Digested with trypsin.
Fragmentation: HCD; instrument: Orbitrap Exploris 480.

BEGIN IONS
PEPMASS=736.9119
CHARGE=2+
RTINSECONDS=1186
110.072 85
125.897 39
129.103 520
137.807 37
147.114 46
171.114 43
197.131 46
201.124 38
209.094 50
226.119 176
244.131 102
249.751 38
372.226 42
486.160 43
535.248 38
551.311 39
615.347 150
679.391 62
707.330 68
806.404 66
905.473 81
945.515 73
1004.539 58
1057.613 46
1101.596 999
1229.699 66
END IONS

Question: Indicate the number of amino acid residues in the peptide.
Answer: Number of residues: 12.

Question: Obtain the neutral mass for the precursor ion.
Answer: 1471.809 Da, where the mass equals 2 times (m/z − 1.00728).

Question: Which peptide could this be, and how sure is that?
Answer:
1. DKKPVVVWNMTR [near certain, 99%]

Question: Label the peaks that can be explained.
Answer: {"y9": 1101.596, "b2-H2O": 226.119, "y10²⁺": 615.347, "b2": 244.131, "y7": 905.473, "y5": 707.330, "y10": 1229.699, "y6": 806.404, "y11²⁺": 679.391, "y8": 1004.539, "internal PV": 197.131, "b3": 372.226}

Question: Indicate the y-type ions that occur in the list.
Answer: y5, y6, y7, y8, y9, y10 and y11.